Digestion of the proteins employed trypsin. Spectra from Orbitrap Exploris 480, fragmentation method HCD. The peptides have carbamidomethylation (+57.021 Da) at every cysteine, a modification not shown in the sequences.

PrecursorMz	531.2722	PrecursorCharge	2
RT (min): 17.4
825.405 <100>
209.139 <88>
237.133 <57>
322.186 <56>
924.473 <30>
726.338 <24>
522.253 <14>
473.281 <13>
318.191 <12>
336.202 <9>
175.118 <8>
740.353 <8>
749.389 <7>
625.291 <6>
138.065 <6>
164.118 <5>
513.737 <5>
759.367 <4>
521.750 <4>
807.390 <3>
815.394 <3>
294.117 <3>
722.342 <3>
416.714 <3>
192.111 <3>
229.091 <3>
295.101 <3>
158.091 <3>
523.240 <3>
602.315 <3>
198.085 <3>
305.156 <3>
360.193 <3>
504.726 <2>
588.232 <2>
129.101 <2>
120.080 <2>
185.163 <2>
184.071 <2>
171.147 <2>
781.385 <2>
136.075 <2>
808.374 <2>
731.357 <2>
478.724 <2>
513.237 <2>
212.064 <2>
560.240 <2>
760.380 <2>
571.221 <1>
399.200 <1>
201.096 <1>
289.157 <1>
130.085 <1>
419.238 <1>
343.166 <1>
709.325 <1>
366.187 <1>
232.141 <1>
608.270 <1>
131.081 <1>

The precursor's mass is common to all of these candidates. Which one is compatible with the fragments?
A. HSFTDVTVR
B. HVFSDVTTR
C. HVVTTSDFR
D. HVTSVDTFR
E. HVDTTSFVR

(C)

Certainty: 0.99
Matched peaks: 825.405 (y7) | 209.139 (a2) | 237.133 (b2) | 322.186 (y2) | 924.473 (y8) | 726.338 (y6) | 318.191 (b3-H2O) | 336.202 (b3) | 175.118 (y1) | 740.353 (b7) | 625.291 (y5) | 807.390 (y7-H2O) | 722.342 (b7-H2O) | 158.091 (y1-NH3) | 305.156 (y2-NH3) | 120.080 (imm. F) | 808.374 (y7-NH3) | 419.238 (b4-H2O) | 608.270 (y5-NH3)